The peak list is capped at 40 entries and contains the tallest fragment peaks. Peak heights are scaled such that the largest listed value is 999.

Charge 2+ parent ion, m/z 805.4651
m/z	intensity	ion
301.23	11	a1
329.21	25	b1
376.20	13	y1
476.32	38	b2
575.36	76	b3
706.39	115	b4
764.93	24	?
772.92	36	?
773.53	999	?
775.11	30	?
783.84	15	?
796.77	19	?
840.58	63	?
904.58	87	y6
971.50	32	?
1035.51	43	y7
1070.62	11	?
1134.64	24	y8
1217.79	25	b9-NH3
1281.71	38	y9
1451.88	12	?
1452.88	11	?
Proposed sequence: [TMT6plex]-VFVMPNGM[Oxidation]LK[TMT6plex] - 0.99
Molecular formula: C68[13C]8H126N14[15N]2O17S2 | Calculated mass: 1608.9137 Da | Explained intensity: 28% | Protein match: Proteasome activator complex subunit 3 (PSME3, P61289) | Neutral mass: 1608.916 Da

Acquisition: The sample material stems from Homo sapiens. Conditions of this sample: material: cell line lysate. Proteolytic enzyme: trypsin. Fragmentation by CID; spectra measured on Orbitrap Fusion. Expect fragment mass errors of up to 0.5 m/z.